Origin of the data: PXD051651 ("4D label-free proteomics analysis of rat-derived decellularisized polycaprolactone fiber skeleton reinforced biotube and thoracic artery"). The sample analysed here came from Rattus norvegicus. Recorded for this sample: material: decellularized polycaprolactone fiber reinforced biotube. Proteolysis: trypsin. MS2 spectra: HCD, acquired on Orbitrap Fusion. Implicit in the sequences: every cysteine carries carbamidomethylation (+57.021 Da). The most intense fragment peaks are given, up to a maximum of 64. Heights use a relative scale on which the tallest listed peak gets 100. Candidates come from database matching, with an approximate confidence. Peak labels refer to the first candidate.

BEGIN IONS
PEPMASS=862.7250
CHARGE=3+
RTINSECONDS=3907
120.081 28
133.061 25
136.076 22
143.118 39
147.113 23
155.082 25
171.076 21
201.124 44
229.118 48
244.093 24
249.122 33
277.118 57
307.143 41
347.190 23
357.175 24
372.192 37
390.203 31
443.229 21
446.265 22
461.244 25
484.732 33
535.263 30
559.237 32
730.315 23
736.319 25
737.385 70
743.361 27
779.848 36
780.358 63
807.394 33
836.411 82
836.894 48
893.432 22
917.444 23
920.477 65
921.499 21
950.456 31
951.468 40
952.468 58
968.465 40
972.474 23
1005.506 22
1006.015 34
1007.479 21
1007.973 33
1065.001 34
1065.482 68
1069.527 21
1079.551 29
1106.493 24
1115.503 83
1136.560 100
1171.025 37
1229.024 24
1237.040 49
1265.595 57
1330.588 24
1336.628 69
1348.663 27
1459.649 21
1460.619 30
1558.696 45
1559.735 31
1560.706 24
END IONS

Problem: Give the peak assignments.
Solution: y1 (147.113) | y2 (307.143) | y5 (736.319) | y10 (1330.588) | y11 (1459.649) | y11 2+ (730.315) | y12 (1558.696) | y12 2+ (779.848) | y16 2+ (1007.479) | y17 2+ (1065.001) | y18 2+ (1115.503) | y20 2+ (1237.040) | b2 (229.118) | b3 (357.175) | y18-H2O 2+ (1106.493) | y19-NH3 2+ (1171.025) | b16-NH3 2+ (917.444) | a2 (201.124) | imm(Y) (136.076) | y16 2+ M+1 (1007.973)

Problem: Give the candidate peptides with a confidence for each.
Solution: IDQTDDNIIVETLNHEHYECK, probability 0.90